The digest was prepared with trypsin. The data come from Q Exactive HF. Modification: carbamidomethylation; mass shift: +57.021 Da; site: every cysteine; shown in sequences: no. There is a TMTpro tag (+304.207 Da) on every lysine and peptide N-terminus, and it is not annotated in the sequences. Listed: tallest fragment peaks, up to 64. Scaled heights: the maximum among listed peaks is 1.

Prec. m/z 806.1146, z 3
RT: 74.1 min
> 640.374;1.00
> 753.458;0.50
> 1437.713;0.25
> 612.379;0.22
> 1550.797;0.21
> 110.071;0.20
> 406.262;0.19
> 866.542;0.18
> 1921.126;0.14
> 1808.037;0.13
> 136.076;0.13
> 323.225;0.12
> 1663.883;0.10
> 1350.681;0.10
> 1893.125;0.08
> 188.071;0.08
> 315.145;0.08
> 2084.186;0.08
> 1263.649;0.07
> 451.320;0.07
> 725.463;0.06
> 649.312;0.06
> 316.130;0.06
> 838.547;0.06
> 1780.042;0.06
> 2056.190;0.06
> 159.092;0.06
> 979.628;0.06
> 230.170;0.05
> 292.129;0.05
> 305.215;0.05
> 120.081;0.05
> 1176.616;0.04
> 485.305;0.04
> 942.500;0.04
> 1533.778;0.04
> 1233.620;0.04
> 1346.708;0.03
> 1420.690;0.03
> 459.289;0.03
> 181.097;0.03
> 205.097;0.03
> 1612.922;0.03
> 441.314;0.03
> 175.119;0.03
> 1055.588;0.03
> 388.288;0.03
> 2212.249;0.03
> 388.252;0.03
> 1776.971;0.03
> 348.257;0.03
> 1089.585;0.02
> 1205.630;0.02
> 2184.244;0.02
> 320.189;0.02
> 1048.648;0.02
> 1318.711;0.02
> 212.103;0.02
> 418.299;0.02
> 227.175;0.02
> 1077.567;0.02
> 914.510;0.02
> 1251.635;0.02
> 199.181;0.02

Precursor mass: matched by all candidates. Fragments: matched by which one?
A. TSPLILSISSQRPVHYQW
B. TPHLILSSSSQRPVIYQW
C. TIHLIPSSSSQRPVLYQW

B
b and y ions that find a matching peak: 5 for A, 18 for B and 12 for C.

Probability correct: 99%
Assignments:
- 205.097: y1 +W
- 1089.585: y8
- 1176.616: y9 +S
- 1263.649: y10 +S
- 1350.681: y11 +S
- 1437.713: y12 +S
- 1550.797: y13 +L
- 1663.883: y14 +I
- 1776.971: y15 +L
- 406.262: b1 +T
- 640.374: b3 +PH
- 753.458: b4 +L
- 866.542: b5 +I
- 979.628: b6 +L
- 1808.037: b14
- 1921.126: b15 +I
- 2084.186: b16 +Y
- 2212.249: b17 +Q
- 315.145: y2-18
- 316.130: y2-17
- 1420.690: y12-17
- 1533.778: y13-17
- 485.305: b2-18
- 1048.648: b7-18
- 612.379: a3
- 725.463: a4
- 838.547: a5
- 1780.042: a14
- 1893.125: a15
- 2056.190: a16
- 2184.244: a17
- 199.181: internal-LI-28
- 227.175: internal-LI
- 292.129: internal-YQ
- 110.071: imm(H)
- 136.076: imm(Y)
- 159.092: imm(W)
- 305.215: cleaved tag